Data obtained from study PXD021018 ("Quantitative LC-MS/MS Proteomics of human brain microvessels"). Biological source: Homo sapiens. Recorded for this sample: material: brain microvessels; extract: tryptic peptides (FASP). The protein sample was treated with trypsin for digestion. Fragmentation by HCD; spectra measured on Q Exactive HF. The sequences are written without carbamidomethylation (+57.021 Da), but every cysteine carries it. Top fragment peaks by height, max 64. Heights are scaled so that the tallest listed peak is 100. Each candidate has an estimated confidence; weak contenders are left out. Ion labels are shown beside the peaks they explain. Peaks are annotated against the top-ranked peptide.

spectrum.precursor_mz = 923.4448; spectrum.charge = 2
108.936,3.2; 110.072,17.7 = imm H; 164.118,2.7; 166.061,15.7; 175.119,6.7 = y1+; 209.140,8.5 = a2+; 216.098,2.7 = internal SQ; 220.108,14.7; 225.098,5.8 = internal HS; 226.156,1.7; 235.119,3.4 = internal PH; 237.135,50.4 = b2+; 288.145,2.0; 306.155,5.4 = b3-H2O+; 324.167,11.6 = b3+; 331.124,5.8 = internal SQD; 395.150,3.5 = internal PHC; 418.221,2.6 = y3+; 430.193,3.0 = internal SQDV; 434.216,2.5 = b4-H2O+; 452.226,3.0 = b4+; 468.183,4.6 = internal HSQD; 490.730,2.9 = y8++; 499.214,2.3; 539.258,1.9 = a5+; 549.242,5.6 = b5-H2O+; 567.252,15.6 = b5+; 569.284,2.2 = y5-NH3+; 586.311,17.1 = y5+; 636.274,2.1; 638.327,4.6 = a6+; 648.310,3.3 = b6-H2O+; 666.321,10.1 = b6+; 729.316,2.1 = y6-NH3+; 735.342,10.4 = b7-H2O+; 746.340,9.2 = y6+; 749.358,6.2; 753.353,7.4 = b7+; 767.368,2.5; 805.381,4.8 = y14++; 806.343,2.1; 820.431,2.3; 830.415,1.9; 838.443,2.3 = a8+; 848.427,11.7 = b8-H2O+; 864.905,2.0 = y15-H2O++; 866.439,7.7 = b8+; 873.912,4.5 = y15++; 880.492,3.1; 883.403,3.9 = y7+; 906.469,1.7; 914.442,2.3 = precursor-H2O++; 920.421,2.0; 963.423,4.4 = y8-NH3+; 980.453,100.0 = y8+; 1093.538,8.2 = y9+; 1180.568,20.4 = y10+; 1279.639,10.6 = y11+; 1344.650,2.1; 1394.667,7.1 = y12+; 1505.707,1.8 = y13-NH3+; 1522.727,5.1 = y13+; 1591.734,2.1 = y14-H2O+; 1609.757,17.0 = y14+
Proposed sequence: VHSQDVSIPHCPAGWR
How sure: 0.99
Also possible: none close
Modified residues: only the fixed ones
Chemical formula: C80H120N26O23S
Intensity explained: 87%
Bonds covered: 13 of 15
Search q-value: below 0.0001
From protein: Collagen alpha-2(IV) chain (COL4A2, P08572)
Protein positions: 1602-1617
Organism: Homo sapiens
Neutral mass: 1844.875 Da
Peptide ends: one end was not made by the enzyme